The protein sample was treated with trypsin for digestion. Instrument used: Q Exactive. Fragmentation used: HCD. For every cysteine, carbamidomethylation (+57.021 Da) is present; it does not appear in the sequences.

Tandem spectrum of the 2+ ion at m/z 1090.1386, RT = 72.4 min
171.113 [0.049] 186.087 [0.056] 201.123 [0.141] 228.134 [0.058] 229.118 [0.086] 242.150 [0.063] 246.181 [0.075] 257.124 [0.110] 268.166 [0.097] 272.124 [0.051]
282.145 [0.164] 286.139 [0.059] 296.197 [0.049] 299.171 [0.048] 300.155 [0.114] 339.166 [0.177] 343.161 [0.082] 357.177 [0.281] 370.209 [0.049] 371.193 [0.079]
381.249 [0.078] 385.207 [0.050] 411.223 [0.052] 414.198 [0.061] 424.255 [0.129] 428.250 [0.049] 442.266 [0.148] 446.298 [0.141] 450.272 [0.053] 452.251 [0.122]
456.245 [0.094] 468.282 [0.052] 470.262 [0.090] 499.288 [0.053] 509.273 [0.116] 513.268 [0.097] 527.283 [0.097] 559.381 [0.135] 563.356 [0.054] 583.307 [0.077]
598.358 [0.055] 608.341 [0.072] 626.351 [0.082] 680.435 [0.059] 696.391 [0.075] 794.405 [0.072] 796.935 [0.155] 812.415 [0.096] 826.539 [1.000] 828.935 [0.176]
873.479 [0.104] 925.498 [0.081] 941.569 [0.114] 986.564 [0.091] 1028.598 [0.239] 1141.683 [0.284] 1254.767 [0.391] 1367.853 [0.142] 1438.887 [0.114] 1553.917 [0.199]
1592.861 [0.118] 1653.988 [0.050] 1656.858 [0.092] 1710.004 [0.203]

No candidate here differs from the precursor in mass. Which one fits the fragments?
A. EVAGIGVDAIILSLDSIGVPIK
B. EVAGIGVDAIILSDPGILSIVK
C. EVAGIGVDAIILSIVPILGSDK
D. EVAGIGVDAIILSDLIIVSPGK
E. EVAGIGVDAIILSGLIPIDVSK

Choose B, EVAGIGVDAIILSDPGILSIVK.

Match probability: 0.99
Explained peaks: 171.113: VA internal, 201.123: a2, 228.134: VAG internal, 229.118: b2, 242.150: AGI internal, 246.181: y2, 268.166: PGI internal, 272.124: GVD internal, 282.145: b3-H2O, 286.139: VDA internal, 299.171: AGIG internal, 300.155: b3, 339.166: b4-H2O, 343.161: GVDA internal, 357.177: b4, 381.249: PGIL internal, 385.207: IGVD internal, 442.266: a5, 446.298: y4, 452.251: b5-H2O, 468.282: PGILS internal, 470.262: b5, 499.288: a6, 509.273: b6-H2O, 527.283: b6, 559.381: y5, 598.358: a7, 608.341: b7-H2O, 626.351: b7, 794.405: b9-H2O, 812.415: b9, 826.539: y8, 925.498: b10, 941.569: y9, 1028.598: y10, 1141.683: y11, 1254.767: y12, 1367.853: y13, 1438.887: y14, 1553.917: y15, 1710.004: y17